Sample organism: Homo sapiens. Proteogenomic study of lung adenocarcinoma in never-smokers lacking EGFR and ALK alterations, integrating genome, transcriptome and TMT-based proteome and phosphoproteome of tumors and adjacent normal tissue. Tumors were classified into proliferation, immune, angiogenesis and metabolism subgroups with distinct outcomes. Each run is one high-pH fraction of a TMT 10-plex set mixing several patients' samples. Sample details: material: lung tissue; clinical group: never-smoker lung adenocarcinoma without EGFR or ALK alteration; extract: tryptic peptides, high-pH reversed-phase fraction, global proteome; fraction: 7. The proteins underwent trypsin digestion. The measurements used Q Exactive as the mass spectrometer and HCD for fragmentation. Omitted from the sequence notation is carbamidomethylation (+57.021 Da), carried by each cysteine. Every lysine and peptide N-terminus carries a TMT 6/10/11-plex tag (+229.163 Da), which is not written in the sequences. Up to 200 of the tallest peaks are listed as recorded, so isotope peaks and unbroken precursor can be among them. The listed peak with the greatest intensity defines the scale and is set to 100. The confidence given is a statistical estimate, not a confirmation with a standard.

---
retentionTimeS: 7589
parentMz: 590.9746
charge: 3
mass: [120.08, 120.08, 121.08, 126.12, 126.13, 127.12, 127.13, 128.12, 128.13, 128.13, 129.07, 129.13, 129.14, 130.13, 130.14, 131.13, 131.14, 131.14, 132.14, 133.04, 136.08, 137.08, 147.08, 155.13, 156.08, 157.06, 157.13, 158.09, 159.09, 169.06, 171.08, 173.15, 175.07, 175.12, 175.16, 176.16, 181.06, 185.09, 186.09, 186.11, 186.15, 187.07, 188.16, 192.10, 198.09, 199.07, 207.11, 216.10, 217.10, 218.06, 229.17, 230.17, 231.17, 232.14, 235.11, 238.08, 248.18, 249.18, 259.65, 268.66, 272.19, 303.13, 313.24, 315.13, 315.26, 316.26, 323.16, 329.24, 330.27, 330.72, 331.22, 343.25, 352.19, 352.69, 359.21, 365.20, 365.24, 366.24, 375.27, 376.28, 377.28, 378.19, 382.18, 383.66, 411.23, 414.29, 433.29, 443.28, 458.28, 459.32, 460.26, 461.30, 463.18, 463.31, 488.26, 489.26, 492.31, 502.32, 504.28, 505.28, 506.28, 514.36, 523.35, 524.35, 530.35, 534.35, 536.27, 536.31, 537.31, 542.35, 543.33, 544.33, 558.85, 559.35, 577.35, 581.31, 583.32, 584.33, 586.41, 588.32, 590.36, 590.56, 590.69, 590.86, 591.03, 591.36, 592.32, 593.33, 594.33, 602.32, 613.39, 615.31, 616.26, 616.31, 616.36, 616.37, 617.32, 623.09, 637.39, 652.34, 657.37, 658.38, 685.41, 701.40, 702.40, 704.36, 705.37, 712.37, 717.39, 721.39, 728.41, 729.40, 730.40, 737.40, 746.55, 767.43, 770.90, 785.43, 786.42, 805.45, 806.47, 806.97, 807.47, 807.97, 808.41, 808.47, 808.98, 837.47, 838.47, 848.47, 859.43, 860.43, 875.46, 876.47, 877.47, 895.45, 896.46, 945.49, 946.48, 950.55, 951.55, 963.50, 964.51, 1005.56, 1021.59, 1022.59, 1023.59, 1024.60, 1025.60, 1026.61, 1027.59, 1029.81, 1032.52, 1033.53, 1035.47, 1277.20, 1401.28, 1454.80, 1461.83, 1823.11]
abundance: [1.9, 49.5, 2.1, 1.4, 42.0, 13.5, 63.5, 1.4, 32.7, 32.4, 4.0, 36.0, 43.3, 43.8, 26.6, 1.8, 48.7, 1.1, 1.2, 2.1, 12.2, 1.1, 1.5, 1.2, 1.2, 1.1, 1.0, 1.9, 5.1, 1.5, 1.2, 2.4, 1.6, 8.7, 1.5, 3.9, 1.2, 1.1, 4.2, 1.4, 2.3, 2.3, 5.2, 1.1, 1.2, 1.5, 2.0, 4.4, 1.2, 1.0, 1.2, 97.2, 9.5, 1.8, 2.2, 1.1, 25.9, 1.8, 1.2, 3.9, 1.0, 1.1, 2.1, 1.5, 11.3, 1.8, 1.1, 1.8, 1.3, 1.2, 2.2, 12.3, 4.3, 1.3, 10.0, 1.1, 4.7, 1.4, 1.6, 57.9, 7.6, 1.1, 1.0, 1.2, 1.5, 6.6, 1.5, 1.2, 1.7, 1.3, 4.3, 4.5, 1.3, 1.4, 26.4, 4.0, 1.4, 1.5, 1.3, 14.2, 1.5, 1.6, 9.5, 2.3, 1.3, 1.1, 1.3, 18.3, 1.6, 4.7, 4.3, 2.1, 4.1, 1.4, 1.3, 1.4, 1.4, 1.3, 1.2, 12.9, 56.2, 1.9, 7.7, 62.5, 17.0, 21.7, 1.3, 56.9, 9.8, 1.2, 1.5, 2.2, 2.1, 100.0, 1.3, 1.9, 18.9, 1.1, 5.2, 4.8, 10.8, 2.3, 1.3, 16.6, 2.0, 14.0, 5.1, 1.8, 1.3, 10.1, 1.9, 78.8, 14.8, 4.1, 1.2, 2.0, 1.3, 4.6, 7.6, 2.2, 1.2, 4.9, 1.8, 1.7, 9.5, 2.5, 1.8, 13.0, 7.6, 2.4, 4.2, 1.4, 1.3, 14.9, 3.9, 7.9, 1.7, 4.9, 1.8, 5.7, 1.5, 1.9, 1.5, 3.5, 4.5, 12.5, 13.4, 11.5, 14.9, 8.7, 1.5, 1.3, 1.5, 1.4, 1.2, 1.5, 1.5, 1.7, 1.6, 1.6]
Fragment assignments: 120.08 immonium F, 121.08 immonium F iso1, 126.12 tag reporter, 126.13 tag reporter, 127.12 tag reporter, 127.13 tag reporter, 128.12 tag reporter, 128.13 tag reporter, 128.13 tag reporter, 129.13 tag reporter, 129.14 tag reporter, 130.13 tag reporter, 130.14 tag reporter, 131.13 tag reporter, 131.14 tag reporter, 131.14 tag reporter, 132.14 tag reporter iso1, 133.04 immonium C(cam), 147.08 internal SS-CO, 157.06 internal SS-H2O, 158.09 internal QG-CO, 175.07 internal SS, 186.09 internal QG, 198.09 internal SQ-H2O, 207.11 internal FS-CO, 216.10 internal SQ, 217.10 internal FS-H2O, 218.06 internal GC, 230.17 intact tag, 231.17 intact tag iso1, 235.11 internal FS, 268.66 y_2 2+, 303.13 internal SSQ, 331.22 a_1, 359.21 b_1, 376.28 y_1, 377.28 y_1 iso1, 460.26 a_2, 488.26 b_2, 489.26 b_2 iso1, 536.31 y_2, 537.31 y_2 iso1, 588.32 a_3, 593.33 y_3, 594.33 y_3 iso1, 616.31 b_3, 617.32 b_3 iso1, 701.40 a_4, 702.40 a_4 iso1, 704.36 y_4-NH3, 712.37 b_4-NH3, 721.39 y_4, 729.40 b_4, 730.40 b_4 iso1, 808.41 y_5, 848.47 a_5, 859.43 b_5-NH3, 860.43 b_5-NH3 iso1, 876.47 b_5, 877.47 b_5 iso1, 895.45 y_6, 896.46 y_6 iso1, 945.49 b_6-H2O, 946.48 b_6-H2O iso1, 963.50 b_6, 964.51 b_6 iso1, 1032.52 b_7-H2O, 1033.53 b_7-H2O iso1
Possible identities:
  EEQLFSSQGCK: 0.99
Modifications: only the fixed ones
Calculated mass: 1769.9024 Da
Precursor mass error: -0.2 ppm
Cleavages seen: 10 of 10
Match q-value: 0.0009
From protein: Torsin-3A (TOR3A, Q9H497)
Protein positions: 376-386
Organism: Homo sapiens
Precursor neutral mass: 1769.902 Da
Residues the ladder does not order: none